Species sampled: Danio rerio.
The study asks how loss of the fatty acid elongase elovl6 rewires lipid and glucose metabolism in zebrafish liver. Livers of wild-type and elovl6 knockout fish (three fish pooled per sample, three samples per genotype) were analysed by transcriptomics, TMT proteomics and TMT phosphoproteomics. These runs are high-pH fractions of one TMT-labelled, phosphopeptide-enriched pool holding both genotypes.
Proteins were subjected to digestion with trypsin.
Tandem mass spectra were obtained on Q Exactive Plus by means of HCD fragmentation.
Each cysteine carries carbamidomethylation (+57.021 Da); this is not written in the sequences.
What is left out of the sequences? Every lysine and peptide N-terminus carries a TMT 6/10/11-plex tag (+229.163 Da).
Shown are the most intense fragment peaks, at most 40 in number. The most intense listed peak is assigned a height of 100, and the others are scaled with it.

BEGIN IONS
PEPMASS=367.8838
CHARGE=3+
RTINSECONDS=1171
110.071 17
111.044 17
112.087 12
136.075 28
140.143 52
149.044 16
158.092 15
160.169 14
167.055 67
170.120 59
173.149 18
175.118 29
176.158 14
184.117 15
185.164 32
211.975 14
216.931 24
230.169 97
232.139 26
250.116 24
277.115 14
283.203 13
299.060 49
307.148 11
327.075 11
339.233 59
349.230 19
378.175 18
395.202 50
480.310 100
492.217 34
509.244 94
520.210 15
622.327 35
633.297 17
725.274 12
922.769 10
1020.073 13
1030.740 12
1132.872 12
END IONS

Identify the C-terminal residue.
Arginine (R)

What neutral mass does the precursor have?
Using (m/z − 1.00728) × 3, the mass is 1100.630 Da.

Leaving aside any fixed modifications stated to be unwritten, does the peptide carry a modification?
No, nothing to report.

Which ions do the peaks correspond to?
y1 at 175.118 | y2 at 232.139 | y3 at 395.202 | y4 at 509.244 | y5 at 622.327 | b1²⁺ at 184.117 | b2 at 480.310 | y1-NH3 at 158.092 | y3-NH3 at 378.175 | y4-NH3 at 492.217 | a1 at 339.233 | H immonium at 110.071 | R-NH3 immonium at 112.087 | Y immonium at 136.075 | cleaved tag at 230.169

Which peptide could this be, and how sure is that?
1. HILNYGR - 99%

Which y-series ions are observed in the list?
y1, y2, y3, y4 and y5.

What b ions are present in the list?
b1 and b2.